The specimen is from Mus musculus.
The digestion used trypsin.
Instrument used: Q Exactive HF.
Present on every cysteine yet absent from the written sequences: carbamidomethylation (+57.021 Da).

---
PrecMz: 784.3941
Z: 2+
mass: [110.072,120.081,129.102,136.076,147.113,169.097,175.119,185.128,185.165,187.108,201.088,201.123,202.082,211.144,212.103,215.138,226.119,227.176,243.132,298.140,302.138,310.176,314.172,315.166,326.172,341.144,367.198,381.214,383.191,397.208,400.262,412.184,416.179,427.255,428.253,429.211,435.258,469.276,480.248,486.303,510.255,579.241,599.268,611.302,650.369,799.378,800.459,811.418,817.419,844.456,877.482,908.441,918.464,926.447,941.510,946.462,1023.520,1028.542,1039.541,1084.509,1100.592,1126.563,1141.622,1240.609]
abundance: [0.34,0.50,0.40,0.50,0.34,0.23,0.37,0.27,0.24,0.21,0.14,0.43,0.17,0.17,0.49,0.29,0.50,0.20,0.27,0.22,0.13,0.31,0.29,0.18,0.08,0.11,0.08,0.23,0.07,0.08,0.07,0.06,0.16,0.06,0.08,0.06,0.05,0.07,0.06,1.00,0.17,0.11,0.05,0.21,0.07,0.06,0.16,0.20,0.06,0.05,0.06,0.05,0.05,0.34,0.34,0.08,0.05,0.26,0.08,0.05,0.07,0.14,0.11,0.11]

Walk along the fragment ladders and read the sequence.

For the precursor at m/z 784.3941 in charge state 2+, the neutral mass is 1566.774 Da.

y series | from C-terminus | start H2O + H+ (19.018):
y1 147.113: +128.095 = K
y2 310.176: +163.063 = Y
y3 381.214: +71.038 = A
y4 510.255: +129.041 = E
y5 611.302: +101.047 = T
y7 811.418: +200.116 = tentatively L/I + S, or T + V, order unknown
y8 926.447: +115.029 = D
y9 1039.541: +113.094 = L/I
y10 1126.563: +87.022 = S
y11 1240.609: +114.046 = N
MH+ minus the last y ion: 327.17 = an unresolved gap

That gives {327.17}NSLD{200.116}TEAYK; these steps do not settle the rest. L is written for L/I.

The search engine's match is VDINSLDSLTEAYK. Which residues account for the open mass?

- VDI: calculated 327.179, observed 327.17
- SL: calculated 200.116, observed 200.116
The peptide's calculated mass is 1566.778 Da.

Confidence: 99%
Fragment ions: 147.113 (y1); 310.176 (y2); 381.214 (y3); 510.255 (y4); 611.302 (y5); 811.418 (y7); 926.447 (y8); 1039.541 (y9); 1126.563 (y10); 1240.609 (y11); 129.102 (y1-H2O); 397.208 (y7-H2O 2+); 908.441 (y8-H2O); 187.108 (a2); 302.138 (internal-TEA); 315.166 (internal-INS); 428.253 (internal-INSL); 136.076 (Imm-Y)